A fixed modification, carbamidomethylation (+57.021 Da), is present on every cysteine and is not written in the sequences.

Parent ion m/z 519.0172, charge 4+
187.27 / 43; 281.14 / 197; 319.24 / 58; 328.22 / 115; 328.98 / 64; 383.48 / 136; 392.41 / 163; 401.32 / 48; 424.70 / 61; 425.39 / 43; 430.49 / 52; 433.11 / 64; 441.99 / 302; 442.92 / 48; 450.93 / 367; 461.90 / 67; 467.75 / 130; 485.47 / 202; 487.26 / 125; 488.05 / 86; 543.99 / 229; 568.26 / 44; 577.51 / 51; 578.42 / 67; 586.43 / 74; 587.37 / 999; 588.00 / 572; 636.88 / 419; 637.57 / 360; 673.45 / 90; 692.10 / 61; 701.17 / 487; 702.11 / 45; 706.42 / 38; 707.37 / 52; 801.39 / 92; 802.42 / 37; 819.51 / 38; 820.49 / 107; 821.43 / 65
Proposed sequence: RISQTSQVSIDAAHGYSPR
Estimated probability: 0.90
Not ruled out: none
Chemical formula: C87H141N29O30; Error: -0.1 ppm; Cleavages seen: 6 of 18; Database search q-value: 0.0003; Measured neutral mass: 2072.040 Da; Order not shown by the fragments: R1-T5, D11-R19
Fragment matches:
487.26  y9^2+
543.99  y10^2+
587.37  y11^2+
636.88  y12^2+
701.17  y13^2+
467.75  y13^3+
586.43  b5
673.45  b6
801.39  b7
401.32  b7^2+
450.93  b8^2+
485.47  b4 or b9-H2O^2+
802.42  b7 M+1

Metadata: The sample was sourced from Mus musculus. Sample details: material: heart ventricle lysate; treatment: anti-RyR2 antibody. Digestion protease: trypsin. Mass spectrometer LTQ Orbitrap Discovery, fragmentation CID. Low-resolution MS/MS; allow 0.5 m/z on fragment masses.